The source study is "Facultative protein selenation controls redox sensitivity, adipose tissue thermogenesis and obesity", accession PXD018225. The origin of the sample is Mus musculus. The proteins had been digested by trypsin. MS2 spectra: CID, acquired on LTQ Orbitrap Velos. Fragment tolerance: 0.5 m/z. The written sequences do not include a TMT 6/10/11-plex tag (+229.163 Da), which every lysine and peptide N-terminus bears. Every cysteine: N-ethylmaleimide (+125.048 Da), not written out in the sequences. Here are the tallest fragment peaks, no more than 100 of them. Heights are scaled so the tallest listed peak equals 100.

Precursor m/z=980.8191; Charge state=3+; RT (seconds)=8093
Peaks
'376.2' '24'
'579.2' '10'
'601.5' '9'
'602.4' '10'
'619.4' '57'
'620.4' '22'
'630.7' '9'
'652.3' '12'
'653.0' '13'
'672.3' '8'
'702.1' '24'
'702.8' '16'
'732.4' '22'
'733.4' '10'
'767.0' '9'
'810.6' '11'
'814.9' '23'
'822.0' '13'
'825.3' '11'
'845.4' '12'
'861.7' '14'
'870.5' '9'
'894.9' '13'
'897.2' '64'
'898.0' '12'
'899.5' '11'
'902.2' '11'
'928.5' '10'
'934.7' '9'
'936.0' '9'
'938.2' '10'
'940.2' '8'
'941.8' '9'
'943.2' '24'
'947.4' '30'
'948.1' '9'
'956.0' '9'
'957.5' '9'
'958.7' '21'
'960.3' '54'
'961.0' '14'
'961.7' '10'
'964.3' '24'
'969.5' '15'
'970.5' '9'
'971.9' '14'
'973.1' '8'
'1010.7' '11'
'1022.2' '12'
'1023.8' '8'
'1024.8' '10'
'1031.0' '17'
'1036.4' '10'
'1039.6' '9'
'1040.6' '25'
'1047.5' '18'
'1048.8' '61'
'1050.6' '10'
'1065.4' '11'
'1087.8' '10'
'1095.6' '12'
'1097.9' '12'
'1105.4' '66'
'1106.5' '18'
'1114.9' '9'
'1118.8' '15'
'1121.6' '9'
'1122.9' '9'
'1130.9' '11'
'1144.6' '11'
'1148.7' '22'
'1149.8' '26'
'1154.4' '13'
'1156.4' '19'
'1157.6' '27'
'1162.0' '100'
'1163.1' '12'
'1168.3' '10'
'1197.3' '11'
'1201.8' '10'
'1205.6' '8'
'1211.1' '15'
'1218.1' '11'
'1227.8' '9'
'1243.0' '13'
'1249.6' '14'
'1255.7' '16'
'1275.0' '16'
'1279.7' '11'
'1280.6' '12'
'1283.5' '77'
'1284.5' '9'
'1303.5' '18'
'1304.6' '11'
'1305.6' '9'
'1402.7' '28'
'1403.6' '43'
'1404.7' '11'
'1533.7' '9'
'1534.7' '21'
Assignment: ADGGVCNNAFVMQMTSDLINEK
Match confidence: 0.99
Modified residues: only the fixed ones
Calculated monoisotopic mass: 2939.4233 Da
Backbone bonds with an ion: 11 of 21
Observed mass: 2939.435 Da
Residues whose order the peaks leave open: A1-N8, A9-F10, S16-D17, N20-E21
Annotation:
m/z 376.2: y_1
m/z 619.4: y_3
m/z 620.4: y_3 isotope
m/z 702.1: b_11(2+)
m/z 732.4: y_4
m/z 733.4: y_4 isotope
m/z 845.4: y_5
m/z 897.2: b_14(2+)
m/z 928.5: y_14(2+)
m/z 947.4: b_15(2+)
m/z 1047.5: y_7
m/z 1048.8: b_17(2+)
m/z 1105.4: b_18(2+)
m/z 1148.7: y_8
m/z 1162.0: b_19(2+)
m/z 1279.7: y_9
m/z 1283.5: b_21(2+)
m/z 1303.5: b_10
m/z 1304.6: b_10 isotope
m/z 1402.7: b_11
m/z 1533.7: b_12